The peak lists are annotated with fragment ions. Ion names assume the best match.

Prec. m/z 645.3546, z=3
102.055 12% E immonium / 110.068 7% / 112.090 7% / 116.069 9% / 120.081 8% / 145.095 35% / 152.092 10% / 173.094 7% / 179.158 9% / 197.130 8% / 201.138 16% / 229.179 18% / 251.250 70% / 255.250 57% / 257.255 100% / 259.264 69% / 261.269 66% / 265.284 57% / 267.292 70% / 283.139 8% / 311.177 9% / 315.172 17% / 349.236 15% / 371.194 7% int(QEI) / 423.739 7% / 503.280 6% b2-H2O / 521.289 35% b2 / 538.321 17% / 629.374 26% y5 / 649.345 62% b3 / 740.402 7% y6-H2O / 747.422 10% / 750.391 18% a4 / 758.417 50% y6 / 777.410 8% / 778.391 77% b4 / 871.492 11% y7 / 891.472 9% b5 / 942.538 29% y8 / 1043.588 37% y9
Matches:
- (tmtpro)-SEQEITALEQNVIR, probability 0.99
Cleavages seen: 8 of 13
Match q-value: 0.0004
Residues the ladder does not order: S1-E2, Q10-R14

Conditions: Sample source (organism): Cricetulus griseus. Sample conditions: run type: fraction series; strain: CHO-K1 GS; material: cells; extract: tryptic peptides, high pH reversed-phase fraction; fraction: fraction 1. The digest was prepared with trypsin. Recorded on timsTOF Pro.